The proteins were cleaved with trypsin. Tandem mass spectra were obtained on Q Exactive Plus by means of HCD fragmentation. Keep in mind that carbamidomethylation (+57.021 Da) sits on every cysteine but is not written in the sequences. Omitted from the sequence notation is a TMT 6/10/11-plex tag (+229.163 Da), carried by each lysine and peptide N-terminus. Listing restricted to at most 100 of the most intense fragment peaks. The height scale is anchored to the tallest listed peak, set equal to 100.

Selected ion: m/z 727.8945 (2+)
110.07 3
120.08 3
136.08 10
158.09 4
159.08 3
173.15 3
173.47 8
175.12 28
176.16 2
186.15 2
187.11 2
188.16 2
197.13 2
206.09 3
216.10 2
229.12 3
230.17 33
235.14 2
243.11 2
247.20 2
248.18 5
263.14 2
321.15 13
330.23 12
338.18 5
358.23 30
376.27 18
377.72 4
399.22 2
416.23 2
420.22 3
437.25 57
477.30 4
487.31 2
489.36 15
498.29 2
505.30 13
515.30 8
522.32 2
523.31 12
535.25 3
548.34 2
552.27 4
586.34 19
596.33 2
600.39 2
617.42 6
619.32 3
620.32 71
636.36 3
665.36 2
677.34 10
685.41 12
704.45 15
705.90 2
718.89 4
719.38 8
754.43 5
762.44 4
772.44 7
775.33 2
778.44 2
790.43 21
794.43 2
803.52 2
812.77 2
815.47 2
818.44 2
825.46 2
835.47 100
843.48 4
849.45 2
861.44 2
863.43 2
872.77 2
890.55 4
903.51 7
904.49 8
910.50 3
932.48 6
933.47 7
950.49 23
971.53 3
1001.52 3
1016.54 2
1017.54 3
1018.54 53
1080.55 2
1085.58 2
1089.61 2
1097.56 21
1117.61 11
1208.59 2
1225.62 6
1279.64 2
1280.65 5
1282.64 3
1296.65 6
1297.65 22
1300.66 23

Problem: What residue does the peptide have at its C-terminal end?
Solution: Arginine [R].

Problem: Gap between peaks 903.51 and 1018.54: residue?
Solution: Observed 115.03, residue mass 115.03, matched to aspartate (D).

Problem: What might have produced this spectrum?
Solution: QFN[Deamidated]GLIDVYR [99%]

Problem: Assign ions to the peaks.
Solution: 835.47 is y7+, 620.32 is b3+, 437.25 is y3+, 1018.54 is b7+, 230.17 is cleaved tag, 358.23 is b1+, 175.12 is y1+, 950.49 is y8+, 1097.56 is y9+, 790.43 is b5+, 321.15 is y2-NH3+, 505.30 is b2+, 330.23 is a1+, 1117.61 is b8+, 677.34 is b4+, 136.08 is immonium Y, 719.38 is precursor-NH3++, 903.51 is b6+, 933.47 is y8-NH3+, 932.48 is y8-H2O+, 338.18 is y2+, 477.30 is a2+, 552.27 is y4+, 158.09 is y1-NH3+, 762.44 is a5+, 718.89 is precursor-H2O++, 229.12 is internal-ID, 535.25 is y4-NH3+, 420.22 is y3-NH3+, 120.08 is immonium F, 1001.52 is b7-NH3+, 665.36 is y5+, 399.22 is internal-N[Deamidated]GLI, 263.14 is internal-VY, 818.44 is y7-NH3+, 235.14 is internal-VY-CO, 1089.61 is a8+, 778.44 is y6+

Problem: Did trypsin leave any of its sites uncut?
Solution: None.

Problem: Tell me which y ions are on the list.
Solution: y1, y2, y3, y4, y5, y6, y7, y8 and y9.